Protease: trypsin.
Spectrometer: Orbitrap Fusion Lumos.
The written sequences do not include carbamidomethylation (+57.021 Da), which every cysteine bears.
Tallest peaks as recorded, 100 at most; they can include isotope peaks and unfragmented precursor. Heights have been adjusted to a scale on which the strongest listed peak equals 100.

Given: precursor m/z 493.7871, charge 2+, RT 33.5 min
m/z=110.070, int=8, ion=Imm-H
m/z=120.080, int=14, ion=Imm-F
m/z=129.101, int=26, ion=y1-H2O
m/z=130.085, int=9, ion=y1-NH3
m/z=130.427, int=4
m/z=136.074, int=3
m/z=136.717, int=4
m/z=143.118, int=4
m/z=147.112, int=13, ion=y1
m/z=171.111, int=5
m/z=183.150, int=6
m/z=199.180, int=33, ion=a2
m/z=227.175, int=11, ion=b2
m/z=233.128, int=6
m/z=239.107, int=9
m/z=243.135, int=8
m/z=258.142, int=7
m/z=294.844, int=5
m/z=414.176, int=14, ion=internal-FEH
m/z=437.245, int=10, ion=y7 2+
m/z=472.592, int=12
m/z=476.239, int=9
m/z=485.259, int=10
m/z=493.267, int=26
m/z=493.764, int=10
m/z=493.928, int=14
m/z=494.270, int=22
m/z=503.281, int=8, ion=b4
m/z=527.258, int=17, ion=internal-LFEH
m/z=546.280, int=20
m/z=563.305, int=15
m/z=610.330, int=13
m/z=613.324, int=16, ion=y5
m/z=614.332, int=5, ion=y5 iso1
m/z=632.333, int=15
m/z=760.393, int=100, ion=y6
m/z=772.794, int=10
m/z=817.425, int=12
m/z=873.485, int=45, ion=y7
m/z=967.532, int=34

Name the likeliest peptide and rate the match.
ILFEHLSK - confident, 98%

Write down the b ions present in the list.
b2 and b4.

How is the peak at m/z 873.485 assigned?
For m/z 873.485, the assignment is y7: the last 7 residues (LFEHLSK), charge 1+.

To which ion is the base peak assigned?
m/z 760.393 corresponds to y6, i.e. the last 6 residues (FEHLSK), charge 1+.